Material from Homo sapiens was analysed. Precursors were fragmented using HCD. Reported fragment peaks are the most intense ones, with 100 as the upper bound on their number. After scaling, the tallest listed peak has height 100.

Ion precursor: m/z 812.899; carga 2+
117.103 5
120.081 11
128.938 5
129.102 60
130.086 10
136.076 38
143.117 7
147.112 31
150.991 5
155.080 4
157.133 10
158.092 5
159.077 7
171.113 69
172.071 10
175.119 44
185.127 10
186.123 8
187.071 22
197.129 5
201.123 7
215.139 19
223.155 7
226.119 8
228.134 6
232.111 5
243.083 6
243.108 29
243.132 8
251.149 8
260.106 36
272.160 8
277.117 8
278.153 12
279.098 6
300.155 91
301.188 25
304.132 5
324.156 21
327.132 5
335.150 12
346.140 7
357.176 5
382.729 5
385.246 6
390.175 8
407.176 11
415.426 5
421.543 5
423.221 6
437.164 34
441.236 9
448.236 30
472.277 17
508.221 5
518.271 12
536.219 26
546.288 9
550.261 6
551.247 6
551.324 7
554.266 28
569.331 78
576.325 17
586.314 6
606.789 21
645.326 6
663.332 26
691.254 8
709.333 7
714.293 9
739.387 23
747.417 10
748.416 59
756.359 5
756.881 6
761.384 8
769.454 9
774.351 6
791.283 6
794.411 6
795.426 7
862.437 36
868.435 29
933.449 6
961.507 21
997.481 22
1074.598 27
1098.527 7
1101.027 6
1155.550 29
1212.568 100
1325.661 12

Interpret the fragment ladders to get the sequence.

Precursor record: m/z 812.899 | charge 2+ | neutral mass 1623.783 Da.

y ions: C-terminus first, starting mass water plus a proton (19.018):
y1 175.119: +156.101 = R
y2 335.150: +160.031 = C(+57.02)
y3 448.236: +113.086 = L/I
y4 576.325: +128.089 = K
y5 739.387: +163.062 = Y
y6 868.435: +129.048 = E
y7 997.481: +129.046 = E
y8 1098.527: +101.046 = T
y9 1155.550: +57.023 = G
y10 1212.568: +57.018 = G
y11 1325.661: +113.093 = L/I
Going from the last y ion to the whole peptide (MH+): 299.13 = residues left unassigned

b series, read from the N-terminus, beginning at a proton (1.007):
b2 171.113: +170.106 = a gap, perhaps A + V, or G + L/I
b3 300.155: +129.042 = E

Combined: <170.106>ELGGTEEYKLC[Carbamidomethyl]R. These steps give only the mass of each gap. Leu and Ile weigh the same, so both are written L.

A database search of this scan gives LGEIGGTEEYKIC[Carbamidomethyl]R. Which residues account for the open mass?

170.106 = LG (calculated 170.106)
Its calculated mass is 1623.793 Da, and the precursor gives 1623.783.

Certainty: high, 90%
Explained peaks:
136.076 imm. Y
143.117 a2
158.092 y1-NH3
171.113 b2
175.119 y1
228.134 int IGG
272.160 a3
300.155 b3
335.150 y2
357.176 int GEIG
448.236 y3
576.325 y4
606.789 y10^2
663.332 y11^2
739.387 y5
756.359 y13^2
868.435 y6
997.481 y7
1098.527 y8
1155.550 y9
1212.568 y10
1325.661 y11